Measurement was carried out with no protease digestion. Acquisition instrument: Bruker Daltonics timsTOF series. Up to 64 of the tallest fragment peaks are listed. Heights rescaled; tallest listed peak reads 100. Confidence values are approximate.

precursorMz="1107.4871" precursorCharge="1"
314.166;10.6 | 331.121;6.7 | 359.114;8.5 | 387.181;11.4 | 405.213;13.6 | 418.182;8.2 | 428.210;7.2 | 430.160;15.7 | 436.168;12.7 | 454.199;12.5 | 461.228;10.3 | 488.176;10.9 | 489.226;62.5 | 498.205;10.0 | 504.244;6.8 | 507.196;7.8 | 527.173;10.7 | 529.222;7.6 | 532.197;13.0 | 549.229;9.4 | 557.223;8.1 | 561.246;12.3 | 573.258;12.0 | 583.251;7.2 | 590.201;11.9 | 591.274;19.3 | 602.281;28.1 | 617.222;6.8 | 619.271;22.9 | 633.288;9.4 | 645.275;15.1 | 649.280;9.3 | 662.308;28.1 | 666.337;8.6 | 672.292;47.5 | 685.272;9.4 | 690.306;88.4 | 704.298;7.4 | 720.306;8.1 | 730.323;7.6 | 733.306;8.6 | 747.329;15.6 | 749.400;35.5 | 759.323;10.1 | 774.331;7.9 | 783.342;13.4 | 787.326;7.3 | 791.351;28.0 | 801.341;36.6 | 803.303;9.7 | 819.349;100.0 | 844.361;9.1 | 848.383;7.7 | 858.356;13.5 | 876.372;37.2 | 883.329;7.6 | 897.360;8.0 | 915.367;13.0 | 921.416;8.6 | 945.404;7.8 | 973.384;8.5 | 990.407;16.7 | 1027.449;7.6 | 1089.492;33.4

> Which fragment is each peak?
314.166 = int. LAE | 331.121 = a4+ | 359.114 = b4+ | 418.182 = y5+ | 489.226 = y6+ | 591.274 = a6+ | 619.271 = b6+ | 662.308 = a7+ | 672.292 = b7-H2O+ | 690.306 = b7+ | 749.400 = y8+ | 791.351 = a8+ | 801.341 = b8-H2O+ | 819.349 = b8+ | 848.383 = a9+ | 858.356 = b9-H2O+ | 876.372 = b9+ | 915.367 = b10-H2O+ | 921.416 = y10+ | 990.407 = b11+ | 1089.492 = precursor-H2O+

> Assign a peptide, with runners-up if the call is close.
1. GEGDFLAEGGGV | 99%

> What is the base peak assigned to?
m/z: 819.349 | Ion: b8+ | Description: the first 8 residues (GEGDFLAE), charge 1+

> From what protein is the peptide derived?
Fibrinogen alpha chain (FGA, P02671), residues 23 to 34.

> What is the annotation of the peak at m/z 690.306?
Identity of m/z 690.306: b7+ - the first 7 residues (GEGDFLA), charge 1+.

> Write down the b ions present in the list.
b4, b6, b7, b8, b9 and b11.